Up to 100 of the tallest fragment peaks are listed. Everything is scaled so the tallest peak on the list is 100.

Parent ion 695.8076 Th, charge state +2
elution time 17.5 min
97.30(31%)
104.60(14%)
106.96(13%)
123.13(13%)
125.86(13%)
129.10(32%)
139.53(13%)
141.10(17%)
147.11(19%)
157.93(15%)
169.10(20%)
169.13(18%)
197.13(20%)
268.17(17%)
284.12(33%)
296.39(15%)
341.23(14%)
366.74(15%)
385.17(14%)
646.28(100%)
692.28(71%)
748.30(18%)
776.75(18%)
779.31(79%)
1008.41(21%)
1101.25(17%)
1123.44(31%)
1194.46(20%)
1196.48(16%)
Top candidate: VPADTQSPC(cam)C(cam)GAK
Reliability: confident, 99%
Mods: carbamidomethylation on C9 and carbamidomethylation on C10 | Molecular formula: C55H91N17O21S2 | Theoretical neutral mass: 1389.6017 Da | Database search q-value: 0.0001 | Protein's organism: Toxoplasma gondii | Neutral mass: 1389.601 Da | Order not shown by the fragments: T5-Q6, P8-A12
Peak identities:
* 646.28 = y_12^2+
* 779.31 = y_7
* 692.28 = y_6
* 284.12 = internal PAD
* 129.10 = y_1-H2O
* 1123.44 = y_10
* 1008.41 = y_9
* 1194.46 = y_11
* 197.13 = b_2
* 169.10 = internal PA
* 147.11 = y_1
* 169.13 = a_2
* 141.10 = internal PA-CO
* 268.17 = b_3
* 385.17 = internal PADT

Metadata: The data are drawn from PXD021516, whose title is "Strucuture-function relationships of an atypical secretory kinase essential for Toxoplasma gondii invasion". The sample comes from Toxoplasma gondii GT1. Digestion was done with trypsin. The instrument used was Q Exactive Plus.